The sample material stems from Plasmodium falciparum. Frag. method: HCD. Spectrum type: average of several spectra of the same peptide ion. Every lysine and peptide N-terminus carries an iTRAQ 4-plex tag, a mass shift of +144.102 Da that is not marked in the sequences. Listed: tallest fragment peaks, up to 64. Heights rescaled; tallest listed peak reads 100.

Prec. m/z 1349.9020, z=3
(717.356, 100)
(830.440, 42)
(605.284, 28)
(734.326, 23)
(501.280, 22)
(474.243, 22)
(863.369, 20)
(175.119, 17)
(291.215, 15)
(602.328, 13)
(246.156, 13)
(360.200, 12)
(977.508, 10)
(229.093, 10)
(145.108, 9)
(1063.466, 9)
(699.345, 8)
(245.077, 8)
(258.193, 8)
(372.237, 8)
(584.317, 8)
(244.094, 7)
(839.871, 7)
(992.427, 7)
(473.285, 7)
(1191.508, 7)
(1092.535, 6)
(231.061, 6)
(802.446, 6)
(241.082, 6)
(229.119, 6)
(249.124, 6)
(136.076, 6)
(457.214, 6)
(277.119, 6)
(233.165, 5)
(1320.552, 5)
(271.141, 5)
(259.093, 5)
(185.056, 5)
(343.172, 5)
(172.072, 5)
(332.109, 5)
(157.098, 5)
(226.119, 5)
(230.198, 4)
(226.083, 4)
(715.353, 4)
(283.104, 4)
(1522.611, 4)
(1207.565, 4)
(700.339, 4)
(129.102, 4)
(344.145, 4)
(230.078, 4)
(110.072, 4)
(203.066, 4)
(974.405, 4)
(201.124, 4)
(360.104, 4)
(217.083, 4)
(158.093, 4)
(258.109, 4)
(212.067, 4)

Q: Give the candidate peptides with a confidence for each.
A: INETDIFDDDGQNGVEFLDDESDEEAQEEMNNAR
Confidence in the match: secure
Competing matches: none in contention

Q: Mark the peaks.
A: y1 175.119; y2 246.156; y3 360.200; y4 474.243; y5 605.284; y6 734.326; y7 863.369; y10 1191.508; y11 1320.552; y13 1522.611; b1 258.193; b2 372.237; b3 501.280; b4 602.328; b5 717.356; b6 830.440; b7 977.508; b8 1092.535; b9 1207.565; y1-NH3 158.093; y3-NH3 343.172; y4-NH3 457.214; y8-NH3 974.405; b4-H2O 584.317; b5-H2O 699.345; a1 230.198; a3 473.285; a6 802.446; int(GV-CO) 129.102; int(GV) 157.098; int(NG) 172.072; int(SD-H2O) 185.056; int(DI-CO) 201.124; int(SD) 203.066; int(TD) 217.083; int(NE-H2O) 226.083; int(NN) 229.093; int(DI) 229.119; int(DD) 231.061; int(EE-H2O) 241.082; int(NE) 244.094; int(DE) 245.077; int(EF-CO) 249.124; int(QE) 258.109; int(EE) 259.093; int(NGV) 271.141; int(EF) 277.119; int(DES) 332.109; int(LDD) 344.145; int(DDE) 360.104; tag ion 145.108; b5-H2O iso1 700.339